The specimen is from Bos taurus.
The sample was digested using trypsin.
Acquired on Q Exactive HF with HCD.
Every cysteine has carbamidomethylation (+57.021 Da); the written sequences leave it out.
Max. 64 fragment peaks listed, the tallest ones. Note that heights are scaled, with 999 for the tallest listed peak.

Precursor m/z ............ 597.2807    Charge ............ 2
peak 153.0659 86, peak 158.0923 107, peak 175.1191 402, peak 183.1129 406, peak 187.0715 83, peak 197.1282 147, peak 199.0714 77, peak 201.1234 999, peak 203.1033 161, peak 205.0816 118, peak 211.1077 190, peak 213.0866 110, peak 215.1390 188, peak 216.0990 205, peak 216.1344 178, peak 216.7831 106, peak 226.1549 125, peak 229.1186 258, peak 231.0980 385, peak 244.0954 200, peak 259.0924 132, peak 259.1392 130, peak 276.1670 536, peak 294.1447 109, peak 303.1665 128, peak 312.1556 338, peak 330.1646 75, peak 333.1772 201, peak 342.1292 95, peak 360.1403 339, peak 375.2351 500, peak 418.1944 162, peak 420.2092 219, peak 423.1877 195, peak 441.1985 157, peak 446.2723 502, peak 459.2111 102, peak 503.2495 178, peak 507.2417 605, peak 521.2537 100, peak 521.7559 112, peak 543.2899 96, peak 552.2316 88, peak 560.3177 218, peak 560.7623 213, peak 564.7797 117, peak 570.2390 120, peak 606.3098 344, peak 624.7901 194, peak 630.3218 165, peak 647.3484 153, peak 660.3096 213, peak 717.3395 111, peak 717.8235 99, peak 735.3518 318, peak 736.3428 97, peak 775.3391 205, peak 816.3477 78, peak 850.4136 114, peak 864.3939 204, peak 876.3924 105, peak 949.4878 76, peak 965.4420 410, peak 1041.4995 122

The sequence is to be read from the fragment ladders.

Neutral mass 1192.547 Da (precursor m/z 597.2807, 2+).

Reading from the C-terminal end, the y series starts at water plus a proton (19.018):
y ion 205.0816: +186.0638 = a gap consistent with W, or A + D, or E + G
y ion 333.1772: +128.0956 = K
y ion 420.2092: +87.0320 = S
y ion 507.2417: +87.0325 = S
y ion 606.3098: +99.0681 = V
y ion 735.3518: +129.0420 = E
y ion 864.3939: +129.0421 = E
y ion 965.4420: +101.0481 = T
End of the y ladder to MH+: 228.11 = a gap consistent with D + L/I, or E + V, or M + P

b ions: N-terminus first, starting mass one proton (1.007):
b2 229.1186: +228.1113 = a gap consistent with D + L/I, or E + V, or M + P
b3 330.1646: +101.0460 = T
b4 459.2111: +129.0465 = E

So far the sequence reads (228.1113 Da)TEEVSSK(186.0638 Da), with masses in place of the unread parts.

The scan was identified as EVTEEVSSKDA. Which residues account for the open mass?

228.1113 Da is EV, whose residues add up to 228.111.
186.0638 Da is DA, whose residues add up to 186.064.
Total: 1192.546 Da calculated, 1192.547 Da from the precursor.

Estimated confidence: 0.99
Peak annotations: 201.1234 (a2) | 507.2417 (y5) | 965.4420 (y9) | 606.3098 (y6) | 360.1403 (internal TEE) | 312.1556 (b3-H2O) | 735.3518 (y7) | 229.1186 (b2) | 420.2092 (y4) | 864.3939 (y8) | 333.1772 (y3) | 211.1077 (b2-H2O) | 418.1944 (internal SSKD) | 441.1985 (b4-H2O) | 303.1665 (internal SSK) | 570.2390 (b5-H2O) | 205.0816 (y2) | 717.3395 (y7-H2O) | 459.2111 (b4) | 342.1292 (internal TEE-H2O) | 187.0715 (y2-H2O) | 330.1646 (b3)